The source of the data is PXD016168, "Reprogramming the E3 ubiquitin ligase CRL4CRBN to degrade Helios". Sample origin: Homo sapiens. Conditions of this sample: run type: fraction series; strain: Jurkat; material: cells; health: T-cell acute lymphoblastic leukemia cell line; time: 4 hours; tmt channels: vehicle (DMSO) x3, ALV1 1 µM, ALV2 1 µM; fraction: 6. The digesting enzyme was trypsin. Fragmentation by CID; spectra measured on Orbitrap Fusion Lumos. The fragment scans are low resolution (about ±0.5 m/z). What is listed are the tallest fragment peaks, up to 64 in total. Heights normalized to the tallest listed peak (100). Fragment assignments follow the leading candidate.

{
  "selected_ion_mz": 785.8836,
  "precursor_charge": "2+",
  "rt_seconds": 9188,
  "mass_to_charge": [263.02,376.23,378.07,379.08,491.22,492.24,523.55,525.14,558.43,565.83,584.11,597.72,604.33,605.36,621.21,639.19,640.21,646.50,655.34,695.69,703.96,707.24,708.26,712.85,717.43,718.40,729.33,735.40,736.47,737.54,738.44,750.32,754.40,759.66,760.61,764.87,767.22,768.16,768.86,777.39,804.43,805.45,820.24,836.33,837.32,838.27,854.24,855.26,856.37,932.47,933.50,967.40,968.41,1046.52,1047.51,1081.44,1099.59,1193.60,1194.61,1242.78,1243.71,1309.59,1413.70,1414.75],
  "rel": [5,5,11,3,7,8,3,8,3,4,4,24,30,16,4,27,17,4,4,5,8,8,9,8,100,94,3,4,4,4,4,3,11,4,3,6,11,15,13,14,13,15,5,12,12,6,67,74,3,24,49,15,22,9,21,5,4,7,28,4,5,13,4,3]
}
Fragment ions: 263.02 [y2], 378.07 [y3], 525.14 [y4], 639.19 [y5], 767.22 [y6], 854.24 [y7], 967.40 [y8], 491.22 [b2], 604.33 [b3], 717.43 [b4], 804.43 [b5], 932.47 [b6], 1046.52 [b7], 1193.60 [b8], 621.21 [y5-H2O], 836.33 [y7-H2O], 837.32 [y7-NH3], 379.08 [y3+i], 605.36 [b3+i], 838.27 [y7-NH3+i]
Top candidate: [+229.1629]-NFLLSQNFDDE
Posterior probability: 99%
Close rivals: none found
Formula: C67[13C]4H104N15[15N]O24 | Monoisotopic mass: 1569.7514 Da | Precursor mass error: +0.8 ppm | Explained intensity: 41% | Protein match: UV excision repair protein RAD23 homolog A (RAD23A, P54725) | Protein positions: 353-363 | Species: Homo sapiens | Cleavage: one end was not made by the enzyme